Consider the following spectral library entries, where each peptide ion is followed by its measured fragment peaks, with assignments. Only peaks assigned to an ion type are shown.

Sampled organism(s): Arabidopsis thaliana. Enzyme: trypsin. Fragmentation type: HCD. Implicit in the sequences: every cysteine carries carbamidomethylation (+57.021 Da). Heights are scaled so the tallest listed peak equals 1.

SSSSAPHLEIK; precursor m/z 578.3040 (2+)
110.0709 = 0.34 Imm-H
129.1018 = 0.37 y1-H2O
130.0859 = 0.23 y1-NH3
147.0760 = 0.52 a2
147.1124 = 0.33 y1
157.0604 = 0.27 b2-H2O
175.0710 = 0.37 b2
244.0926 = 0.28 b3-H2O
260.1967 = 0.27 y2
331.1245 = 0.17 b4-H2O
348.2032 = 0.09 internal PHL
368.7214 = 0.24 y6++
371.2312 = 0.09 y3-H2O
389.2373 = 0.09 y3
477.2456 = 0.42 internal PHLE
502.3246 = 0.26 y4
590.3274 = 0.27 internal PHLEI
639.3809 = 0.20 y5
736.4351 = 1.00 y6
807.4660 = 0.23 y7
894.5029 = 0.22 y8
896.4141 = 0.10 b9
981.5350 = 0.29 y9
Match confidence: very strong

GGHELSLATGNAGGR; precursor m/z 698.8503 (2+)
175.1192 = 0.08 y1
224.1138 = 0.10 a3
234.0980 = 0.17 b3-H2O
249.1006 = 0.08 internal HE-H2O
252.1090 = 0.39 b3
267.1079 = 0.11 internal HE
353.1568 = 0.26 a4
381.1526 = 0.52 b4
466.2406 = 0.11 a5
494.2362 = 0.21 b5
563.2562 = 0.10 b6-H2O
632.3139 = 0.23 y7
703.3482 = 0.45 y8
816.4330 = 0.41 y9
903.4631 = 1.00 y10
1016.5459 = 0.86 y11
1145.5868 = 0.64 y12
Match confidence: very strong

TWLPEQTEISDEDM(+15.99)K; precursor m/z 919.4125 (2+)
147.1119 = 0.13 y1
230.1499 = 0.06 y2-CH4SO
260.1388 = 0.65 a2
288.1338 = 1.00 b2
294.1472 = 0.11 y2
355.1616 = 0.20 internal PEQ
359.1586 = 0.06 internal EQT
456.2097 = 0.06 internal PEQT
538.2158 = 0.06 y4
585.2538 = 0.14 internal PEQTE
653.2428 = 0.08 y5
676.2764 = 0.17 y6-CH4SO
698.3341 = 0.09 internal PEQTEI
740.2755 = 0.18 y6
789.3614 = 0.10 y7-CH4SO
982.4025 = 0.07 y8
1019.4540 = 0.08 y9-CH4SO
1083.4496 = 0.16 y9
1211.5105 = 0.06 y10
1437.6025 = 0.23 y12
Match confidence: very strong